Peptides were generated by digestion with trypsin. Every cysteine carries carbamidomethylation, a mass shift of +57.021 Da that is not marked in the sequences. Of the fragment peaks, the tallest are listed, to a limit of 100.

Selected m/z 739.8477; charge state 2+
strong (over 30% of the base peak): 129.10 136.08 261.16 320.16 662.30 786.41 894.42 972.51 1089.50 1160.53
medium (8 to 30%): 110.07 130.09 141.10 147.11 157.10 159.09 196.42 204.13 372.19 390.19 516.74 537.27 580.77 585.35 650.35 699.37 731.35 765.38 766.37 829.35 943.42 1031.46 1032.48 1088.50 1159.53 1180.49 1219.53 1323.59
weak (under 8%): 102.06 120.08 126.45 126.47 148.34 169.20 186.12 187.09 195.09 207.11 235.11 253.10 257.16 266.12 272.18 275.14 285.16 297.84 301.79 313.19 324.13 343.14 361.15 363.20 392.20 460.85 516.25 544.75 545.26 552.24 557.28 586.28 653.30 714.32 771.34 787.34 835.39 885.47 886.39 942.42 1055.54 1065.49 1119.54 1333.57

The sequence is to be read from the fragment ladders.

Precursor m/z = 739.8477, charge = 2+, neutral mass = 1477.681 Da.

The y ladder begins at 19.018 (water plus a proton) and is read from the C-terminus:
y1 147.11: +128.09 = K
y2 204.13: +57.02 = G
y3 261.16: +57.03 = G
y4 390.19: +129.03 = E
y5 537.27: +147.08 = F
y6 650.35: +113.08 = L/I
y7 765.38: +115.03 = D
y8 894.42: +129.04 = E
y9 1031.46: +137.04 = H
y10 1088.50: +57.04 = G
y11 1159.53: +71.03 = A
What is left from the last y ion to MH+: 319.16 = a mass that would fit R + Y

b-ion ladder, read starting at the N-terminus, from a single proton (1.007):
b? 157.10: +156.09 = a mass that would fit R, or G + V
b? 320.16: +163.06 = Y
b? 714.32: +394.16 = residues left unassigned
b? 829.35: +115.03 = D
b? 942.42: +113.07 = L/I
b? 1089.50: +147.08 = F

Together the steps give (156.09 Da)YAGHEDLFEGGK, with each open stretch written as its mass. Read L as L or I.

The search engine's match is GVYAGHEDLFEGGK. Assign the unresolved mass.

156.09 = GV (calculated 156.090)
Total: 1477.684 Da calculated, 1477.681 Da from the precursor.

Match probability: 99%
Peak labels: y1 at 147.11, y2 at 204.13, y3 at 261.16, y4 at 390.19, y5 at 537.27, y6 at 650.35, y7 at 765.38, y8 at 894.42, y9 at 1031.46, y9 2+ at 516.25, y10 at 1088.50, y10 2+ at 544.75, y11 at 1159.53, b2 at 157.10, b3 at 320.16, b7 at 714.32, b8 at 829.35, b9 at 942.42, b10 at 1089.50, b10 2+ at 545.26, y1-NH3 at 130.09, y2-H2O at 186.12, y4-H2O at 372.19, y12-NH3 2+ at 653.30, a2 at 129.10, precursor-NH3 2+ at 731.35, int GH at 195.09, int YA-CO at 207.11, int YA at 235.11, int AGH at 266.12, int GHE at 324.13, imm. E at 102.06, imm. H at 110.07, imm. F at 120.08, imm. Y at 136.08
Further peaks fit a co-eluting peptide: SSWM[+15.9949]SVSNPNGGIK/2 at m/z 740.35, with b3 at 361.15, y7 at 699.37, y8 at 786.41, y10 at 972.51, y11 at 1119.54, b13 at 1333.57